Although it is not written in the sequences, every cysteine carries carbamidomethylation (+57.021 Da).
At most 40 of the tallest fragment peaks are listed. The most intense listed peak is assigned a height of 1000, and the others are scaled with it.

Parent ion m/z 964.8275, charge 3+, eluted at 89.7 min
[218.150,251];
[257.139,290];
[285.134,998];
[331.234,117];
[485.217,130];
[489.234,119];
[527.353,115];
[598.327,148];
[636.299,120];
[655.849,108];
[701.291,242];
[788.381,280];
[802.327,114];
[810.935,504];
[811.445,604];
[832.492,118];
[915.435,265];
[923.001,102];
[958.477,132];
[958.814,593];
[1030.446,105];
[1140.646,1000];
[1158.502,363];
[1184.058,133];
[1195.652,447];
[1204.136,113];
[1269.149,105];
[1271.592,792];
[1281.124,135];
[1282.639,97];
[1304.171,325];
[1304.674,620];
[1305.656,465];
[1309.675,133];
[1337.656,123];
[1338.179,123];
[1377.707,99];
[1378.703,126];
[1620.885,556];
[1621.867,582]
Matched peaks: 218.150 y2 | 331.234 y3 | 527.353 y5 | 832.492 y8 | 1195.652 y11 | 598.327 y11++ | 1309.675 y12 | 1620.885 y15 | 810.935 y15++ | 1204.136 y22++ | 1304.171 y24++ | 1377.707 y25++ | 285.134 b2 | 485.217 b4 | 701.291 b6 | 802.327 b7 | 915.435 b8 | 1030.446 b9 | 1158.502 b10 | 1271.592 b11 | 636.299 b11++ | 1281.124 b23++ | 1337.656 b24++ | 923.001 y17-NH3++ | 257.139 a2 | 958.477 p-H2O+++ | 958.814 p-NH3+++ | 1304.674 y24++ 13C
Assignment: HFAESETLDQLPLTNPEHFGTPVIAK at M+1
Posterior probability: 0.90
Chemical formula: C131H199N33O41; Bond coverage: 15 of 25; Stretches of unproven order: A3-E4, S5-E6, P12-T14, P16-H18, F19-T21, P22-V23, A25-K26

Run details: The specimen is from Homo sapiens. Conditions of this sample: strain: U2OS; treatment: hydroxyurea; time: 2 h; extract: His10-SUMO-2 conjugate purification (denaturing). Digestion enzyme: trypsin. Spectra were acquired by HCD fragmentation.